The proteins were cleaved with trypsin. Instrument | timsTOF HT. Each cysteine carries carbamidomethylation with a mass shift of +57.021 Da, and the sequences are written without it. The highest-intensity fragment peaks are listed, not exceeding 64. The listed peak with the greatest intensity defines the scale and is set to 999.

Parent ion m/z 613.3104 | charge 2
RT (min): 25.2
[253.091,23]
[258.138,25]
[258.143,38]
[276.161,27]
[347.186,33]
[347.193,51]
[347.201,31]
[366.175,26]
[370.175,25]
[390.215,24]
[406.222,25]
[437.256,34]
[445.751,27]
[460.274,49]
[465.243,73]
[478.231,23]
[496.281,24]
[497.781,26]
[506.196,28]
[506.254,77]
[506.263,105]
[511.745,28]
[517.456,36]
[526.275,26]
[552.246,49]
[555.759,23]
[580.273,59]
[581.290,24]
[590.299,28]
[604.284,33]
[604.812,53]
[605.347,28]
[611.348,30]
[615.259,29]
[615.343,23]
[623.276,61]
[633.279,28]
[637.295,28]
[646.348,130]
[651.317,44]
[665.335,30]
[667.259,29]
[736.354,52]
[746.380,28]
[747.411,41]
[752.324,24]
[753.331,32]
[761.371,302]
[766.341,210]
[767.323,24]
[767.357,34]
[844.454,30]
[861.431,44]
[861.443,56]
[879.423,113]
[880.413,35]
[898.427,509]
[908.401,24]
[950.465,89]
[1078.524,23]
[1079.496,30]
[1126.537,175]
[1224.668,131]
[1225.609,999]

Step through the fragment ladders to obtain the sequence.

Precursor m/z 613.3104, charge 2+, neutral mass 1224.606 Da.

From the C-terminus, the y series, with water plus one proton (19.018) as its origin:
y ion 347.193: +328.175 = unidentified residues
y ion 460.274: +113.081 = L/I
y ion 646.348: +186.074 = a gap that fits W, or A + D, or E + G (order open)
y ion 761.371: +115.023 = D
y ion 898.427: +137.056 = H
y ion 1126.537: +228.110 = a gap that fits D + L/I, or E + V, or M + P (order open)
From the end of the y ladder to the whole peptide (MH+): 99.08 = V

b ladder (N-terminus first), start = proton (1.007):
b ion 465.243: +464.236 = unidentified residues
b ion 580.273: +115.030 = D
b ion 637.295: +57.022 = G
b ion 766.341: +129.046 = E
b ion 879.423: +113.082 = L/I
b ion 950.465: +71.042 = A
b ion 1079.496: +129.031 = E
Last b ion to whole peptide (MH+, less water): 128.11 = K

Reading, N- to C-terminus: V<gap 228.110>HDGELAEK (unresolved stretches are given as masses). Leu and Ile weigh the same, so both are written L.

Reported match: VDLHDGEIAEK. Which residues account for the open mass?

- DL: calculated 228.111, observed 228.110
Total: 1224.599 Da calculated, 1224.606 Da from the precursor.

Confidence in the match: high
What each peak is:
253.091 → internal-HD
258.143 → y_2-H2O
347.193 → y_3
366.175 → internal-DLH
460.274 → y_4
465.243 → b_4
506.263 → y_9 2+
580.273 → b_5
637.295 → b_6
646.348 → y_6
761.371 → y_7
766.341 → b_7
879.423 → b_8
880.413 → y_8-H2O
898.427 → y_8
950.465 → b_9
1079.496 → b_10
1126.537 → y_10
1225.609 → parent